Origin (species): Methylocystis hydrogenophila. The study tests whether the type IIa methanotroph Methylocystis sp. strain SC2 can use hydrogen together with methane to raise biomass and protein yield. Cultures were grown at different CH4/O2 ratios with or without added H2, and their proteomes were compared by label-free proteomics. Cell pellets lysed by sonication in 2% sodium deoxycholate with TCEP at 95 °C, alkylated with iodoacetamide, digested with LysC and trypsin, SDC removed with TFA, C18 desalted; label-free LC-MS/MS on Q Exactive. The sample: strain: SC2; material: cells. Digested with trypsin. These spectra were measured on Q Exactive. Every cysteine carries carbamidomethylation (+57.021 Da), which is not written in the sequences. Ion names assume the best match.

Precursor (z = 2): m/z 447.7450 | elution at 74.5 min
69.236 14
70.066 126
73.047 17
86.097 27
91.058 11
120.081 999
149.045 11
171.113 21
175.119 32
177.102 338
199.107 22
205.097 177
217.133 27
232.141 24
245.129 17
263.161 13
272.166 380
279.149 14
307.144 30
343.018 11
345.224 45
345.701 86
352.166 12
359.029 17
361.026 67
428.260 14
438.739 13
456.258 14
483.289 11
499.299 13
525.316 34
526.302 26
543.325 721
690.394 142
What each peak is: 175.119 [y1 +R] | 232.141 [y2 +G] | 345.224 [y3 +L] | 543.325 [y5 +PT] | 272.166 [y5^2+] | 690.394 [y6 +F] | 345.701 [y6^2+] | 205.097 [b2 +GF] | 352.166 [b3 +F] | 428.260 [y4-18] | 525.316 [y5-18] | 526.302 [y5-17] | 263.161 [y5-18^2+] | 177.102 [a2] | 438.739 [precursor-18^2+] | 171.113 [internal-LG] | 199.107 [internal-PT] | 217.133 [internal-FP-28] | 245.129 [internal-FP] | 70.066 [imm P] | 86.097 [imm L/I] | 120.081 [imm F]
Best match: GFFPTLGR
Estimated confidence: 98%
Chemical formula: C43H63N11O10
Calculated monoisotopic mass: 893.4759 Da
Explained intensity: 93%
Measured neutral mass: 893.475 Da
Residues the ladder does not order: G1-F2, P4-T5